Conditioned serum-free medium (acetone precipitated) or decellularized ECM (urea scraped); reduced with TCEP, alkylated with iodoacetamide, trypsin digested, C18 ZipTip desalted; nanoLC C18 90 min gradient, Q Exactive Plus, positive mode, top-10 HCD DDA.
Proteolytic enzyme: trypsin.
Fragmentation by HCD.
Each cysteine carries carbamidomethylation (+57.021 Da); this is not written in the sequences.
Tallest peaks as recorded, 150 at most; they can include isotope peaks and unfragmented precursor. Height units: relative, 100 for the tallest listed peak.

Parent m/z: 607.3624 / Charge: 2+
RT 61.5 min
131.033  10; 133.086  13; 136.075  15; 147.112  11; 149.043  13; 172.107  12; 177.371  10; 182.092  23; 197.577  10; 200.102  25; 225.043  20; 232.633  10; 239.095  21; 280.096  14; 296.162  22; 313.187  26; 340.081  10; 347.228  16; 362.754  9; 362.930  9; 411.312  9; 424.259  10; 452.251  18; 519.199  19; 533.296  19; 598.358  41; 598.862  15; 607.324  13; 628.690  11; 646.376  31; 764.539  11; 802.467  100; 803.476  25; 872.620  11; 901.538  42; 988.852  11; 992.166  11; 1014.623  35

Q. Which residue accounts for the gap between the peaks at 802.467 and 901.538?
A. The gap amounts to 99.071; the matching residue is valine (V) at residue mass 99.068.

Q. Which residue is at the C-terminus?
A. Residue: lysine (K).

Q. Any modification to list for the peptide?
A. No, there is none to report.

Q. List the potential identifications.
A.
  QAIVGVLGESLK (99%)

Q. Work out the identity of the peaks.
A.
| m/z | ion |
|---|---|
| 147.112 | y1 |
| 347.228 | y3 |
| 533.296 | y5 |
| 646.376 | y6 |
| 802.467 | y8 |
| 901.538 | y9 |
| 1014.623 | y10 |
| 200.102 | b2 |
| 313.187 | b3 |
| 182.092 | b2-H2O |
| 296.162 | b3-NH3 |
| 452.251 | b5-NH3 |
| 172.107 | a2 |
| 598.358 | prec-H2O 2+ |
| 598.862 | prec-H2O 2+ isotope |
| 803.476 | y8 isotope |

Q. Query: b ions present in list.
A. b2 and b3.

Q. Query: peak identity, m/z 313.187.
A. The ion observed at m/z 313.187 is b3. It represents the first 3 residues (QAI), charge 1+.